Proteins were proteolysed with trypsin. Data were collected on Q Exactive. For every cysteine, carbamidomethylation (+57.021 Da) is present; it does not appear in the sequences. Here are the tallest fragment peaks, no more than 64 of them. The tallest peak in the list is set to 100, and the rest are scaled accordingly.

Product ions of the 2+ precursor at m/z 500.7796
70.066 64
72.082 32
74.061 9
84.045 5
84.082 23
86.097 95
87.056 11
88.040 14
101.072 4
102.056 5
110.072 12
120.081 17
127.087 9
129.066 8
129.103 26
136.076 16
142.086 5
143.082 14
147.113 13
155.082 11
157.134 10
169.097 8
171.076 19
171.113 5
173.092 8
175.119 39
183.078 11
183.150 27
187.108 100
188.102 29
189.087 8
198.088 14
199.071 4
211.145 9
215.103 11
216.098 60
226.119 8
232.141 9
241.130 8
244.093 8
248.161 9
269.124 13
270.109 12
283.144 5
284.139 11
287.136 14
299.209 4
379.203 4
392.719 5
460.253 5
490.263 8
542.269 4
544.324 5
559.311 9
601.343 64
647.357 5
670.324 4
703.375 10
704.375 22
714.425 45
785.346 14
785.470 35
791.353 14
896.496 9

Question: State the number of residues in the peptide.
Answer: It contains 9 residues.

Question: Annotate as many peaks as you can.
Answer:
74.061,imm(T)
84.045,imm(Q-NH3)
86.097,imm(L/I)
87.056,a1
101.072,imm(Q)
175.119,y1
188.102,a2
198.088,b2-H2O
199.071,b2-NH3
216.098,b2
269.124,b3-H2O
270.109,b3-NH3
287.136,b3
544.324,y4
601.343,y5
714.425,y6
785.470,y7

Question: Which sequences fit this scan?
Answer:
#1 NTALGQQIR (prob. 99%)

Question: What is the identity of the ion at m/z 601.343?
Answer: Peak m/z 601.343 -> y5: the last 5 residues (GQQIR), charge 1+.